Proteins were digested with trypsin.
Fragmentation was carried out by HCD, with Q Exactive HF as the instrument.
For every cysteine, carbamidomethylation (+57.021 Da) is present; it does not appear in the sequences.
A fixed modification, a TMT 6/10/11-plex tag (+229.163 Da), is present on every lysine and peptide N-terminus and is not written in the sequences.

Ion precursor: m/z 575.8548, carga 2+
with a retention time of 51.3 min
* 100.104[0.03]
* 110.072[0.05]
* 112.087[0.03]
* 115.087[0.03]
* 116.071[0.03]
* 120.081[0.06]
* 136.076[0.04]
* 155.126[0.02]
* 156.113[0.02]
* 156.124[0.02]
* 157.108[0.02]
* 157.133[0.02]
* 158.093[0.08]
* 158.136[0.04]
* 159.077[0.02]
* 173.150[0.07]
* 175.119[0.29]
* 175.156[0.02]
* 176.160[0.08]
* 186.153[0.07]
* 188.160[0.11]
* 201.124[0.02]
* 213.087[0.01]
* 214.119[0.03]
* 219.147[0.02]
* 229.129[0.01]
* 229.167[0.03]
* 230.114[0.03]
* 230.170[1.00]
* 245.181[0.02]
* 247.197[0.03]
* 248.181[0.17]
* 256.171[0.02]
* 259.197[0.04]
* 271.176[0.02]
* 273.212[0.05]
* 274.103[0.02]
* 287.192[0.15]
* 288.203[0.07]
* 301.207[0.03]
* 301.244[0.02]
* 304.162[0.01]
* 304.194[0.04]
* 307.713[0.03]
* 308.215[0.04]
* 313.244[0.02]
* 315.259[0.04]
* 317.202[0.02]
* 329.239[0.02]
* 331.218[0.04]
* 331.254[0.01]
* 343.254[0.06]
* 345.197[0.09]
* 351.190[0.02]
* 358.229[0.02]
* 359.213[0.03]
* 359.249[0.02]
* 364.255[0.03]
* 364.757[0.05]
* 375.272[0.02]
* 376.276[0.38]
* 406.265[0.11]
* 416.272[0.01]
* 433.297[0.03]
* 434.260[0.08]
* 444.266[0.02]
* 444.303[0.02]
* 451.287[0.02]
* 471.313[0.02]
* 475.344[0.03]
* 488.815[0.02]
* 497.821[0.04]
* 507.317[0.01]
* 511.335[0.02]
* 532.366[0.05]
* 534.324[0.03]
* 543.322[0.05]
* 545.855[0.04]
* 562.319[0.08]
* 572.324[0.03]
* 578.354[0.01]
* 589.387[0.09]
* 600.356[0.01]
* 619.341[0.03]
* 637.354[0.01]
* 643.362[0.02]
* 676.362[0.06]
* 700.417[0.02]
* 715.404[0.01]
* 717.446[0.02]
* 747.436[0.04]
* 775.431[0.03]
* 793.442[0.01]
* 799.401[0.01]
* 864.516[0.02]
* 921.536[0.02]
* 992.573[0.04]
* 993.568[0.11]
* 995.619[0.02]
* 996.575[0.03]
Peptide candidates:
1. GFQGGVK (very high, 99%)
PTMs: only the fixed ones
Formula: C47[13C]8H89N11[15N]2O13
Theoretical neutral mass: 1149.6912 Da
Matched intensity: 45%
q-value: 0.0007
Precursor neutral mass: 1149.695 Da
Order not shown by the fragments: none
Peak identities:
- 376.28: y1
- 475.34: y2
- 532.37: y3
- 589.39: y4
- 717.45: y5
- 864.52: y6
- 287.19: b1
- 434.26: b2
- 562.32: b3
- 619.34: b4
- 676.36: b5
- 775.43: b6
- 359.25: y1-NH3
- 700.42: y5-NH3
- 259.20: a1
- 406.27: a2
- 534.32: a3
- 747.44: a6
- 214.12: int(GGV)
- 120.08: imm(F)
- 230.17: tag ion